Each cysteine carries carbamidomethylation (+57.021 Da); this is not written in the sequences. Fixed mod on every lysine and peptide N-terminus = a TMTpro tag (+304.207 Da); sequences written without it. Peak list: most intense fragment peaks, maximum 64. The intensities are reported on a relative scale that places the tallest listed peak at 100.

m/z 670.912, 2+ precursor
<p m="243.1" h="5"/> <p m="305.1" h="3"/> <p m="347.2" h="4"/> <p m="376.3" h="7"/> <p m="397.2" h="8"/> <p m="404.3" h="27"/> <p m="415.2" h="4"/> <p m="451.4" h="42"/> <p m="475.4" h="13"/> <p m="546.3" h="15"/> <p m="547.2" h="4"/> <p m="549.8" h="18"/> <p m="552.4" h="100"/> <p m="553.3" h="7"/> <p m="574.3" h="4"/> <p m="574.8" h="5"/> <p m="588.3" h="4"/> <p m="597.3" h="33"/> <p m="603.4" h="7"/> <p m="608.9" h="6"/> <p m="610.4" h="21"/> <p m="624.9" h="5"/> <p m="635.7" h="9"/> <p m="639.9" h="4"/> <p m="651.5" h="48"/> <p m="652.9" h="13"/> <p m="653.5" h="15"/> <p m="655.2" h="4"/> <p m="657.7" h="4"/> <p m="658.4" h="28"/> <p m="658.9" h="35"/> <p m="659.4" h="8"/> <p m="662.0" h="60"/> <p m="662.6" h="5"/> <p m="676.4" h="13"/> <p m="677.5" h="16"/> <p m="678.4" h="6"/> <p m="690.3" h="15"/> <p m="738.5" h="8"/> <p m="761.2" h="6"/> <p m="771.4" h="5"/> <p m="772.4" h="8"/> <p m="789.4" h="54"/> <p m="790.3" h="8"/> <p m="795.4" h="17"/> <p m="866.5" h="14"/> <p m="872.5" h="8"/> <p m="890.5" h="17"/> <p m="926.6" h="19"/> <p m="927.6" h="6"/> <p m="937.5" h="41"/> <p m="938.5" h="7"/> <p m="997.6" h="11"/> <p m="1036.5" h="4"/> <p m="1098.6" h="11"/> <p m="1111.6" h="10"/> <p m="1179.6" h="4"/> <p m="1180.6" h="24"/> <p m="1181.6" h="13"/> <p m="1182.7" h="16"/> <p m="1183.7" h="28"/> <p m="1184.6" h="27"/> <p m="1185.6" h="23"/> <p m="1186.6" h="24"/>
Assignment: VAAGWTK (99%)
PTMs: only the fixed ones; Molecular formula: C50[13C]14H103N11[15N]4O15; Monoisotopic mass: 1339.8109 Da; Explained intensity: 45%; Bonds covered: 6 of 6; Organism: Streptomyces formicae; Neutral mass: 1339.809 Da
Assigned peaks:
<p m="243.1" h="5"/>[unassigned] <p m="305.1" h="3"/>[unassigned] <p m="347.2" h="4"/>[unassigned] <p m="376.3" h="7"/>[a1] <p m="397.2" h="8"/>[unassigned] <p m="404.3" h="27"/>[b1] <p m="415.2" h="4"/>[unassigned] <p m="451.4" h="42"/>[y1] <p m="475.4" h="13"/>[b2] <p m="546.3" h="15"/>[b3] <p m="547.2" h="4"/>[b3 isotope] <p m="549.8" h="18"/>[unassigned] <p m="552.4" h="100"/>[y2] <p m="553.3" h="7"/>[y2 isotope] <p m="574.3" h="4"/>[unassigned] <p m="574.8" h="5"/>[unassigned] <p m="588.3" h="4"/>[unassigned] <p m="597.3" h="33"/>[unassigned] <p m="603.4" h="7"/>[b4] <p m="608.9" h="6"/>[unassigned] <p m="610.4" h="21"/>[unassigned] <p m="624.9" h="5"/>[unassigned] <p m="635.7" h="9"/>[unassigned] <p m="639.9" h="4"/>[unassigned] <p m="651.5" h="48"/>[unassigned] <p m="652.9" h="13"/>[unassigned] <p m="653.5" h="15"/>[unassigned] <p m="655.2" h="4"/>[unassigned] <p m="657.7" h="4"/>[unassigned] <p m="658.4" h="28"/>[unassigned] <p m="658.9" h="35"/>[unassigned] <p m="659.4" h="8"/>[unassigned] <p m="662.0" h="60"/>[precursor-18^2+] <p m="662.6" h="5"/>[unassigned] <p m="676.4" h="13"/>[unassigned] <p m="677.5" h="16"/>[unassigned] <p m="678.4" h="6"/>[unassigned] <p m="690.3" h="15"/>[unassigned] <p m="738.5" h="8"/>[y3] <p m="761.2" h="6"/>[unassigned] <p m="771.4" h="5"/>[b5-18] <p m="772.4" h="8"/>[b5-17] <p m="789.4" h="54"/>[b5] <p m="790.3" h="8"/>[b5 isotope] <p m="795.4" h="17"/>[y4] <p m="866.5" h="14"/>[y5] <p m="872.5" h="8"/>[b6-18] <p m="890.5" h="17"/>[b6] <p m="926.6" h="19"/>[unassigned] <p m="927.6" h="6"/>[unassigned] <p m="937.5" h="41"/>[y6] <p m="938.5" h="7"/>[y6 isotope] <p m="997.6" h="11"/>[unassigned] <p m="1036.5" h="4"/>[unassigned] <p m="1098.6" h="11"/>[unassigned] <p m="1111.6" h="10"/>[unassigned] <p m="1179.6" h="4"/>[unassigned] <p m="1180.6" h="24"/>[unassigned] <p m="1181.6" h="13"/>[unassigned] <p m="1182.7" h="16"/>[unassigned] <p m="1183.7" h="28"/>[unassigned] <p m="1184.6" h="27"/>[unassigned] <p m="1185.6" h="23"/>[unassigned] <p m="1186.6" h="24"/>[unassigned]

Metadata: Material from Streptomyces formicae was analysed. Conditions of this sample: material: whole-cell biomass; medium: SFM agar; time: 5 days growth. Protease used: trypsin. MS/MS on Orbitrap Eclipse, fragmentation by CID. Low-resolution MS/MS; allow 0.5 m/z on fragment masses.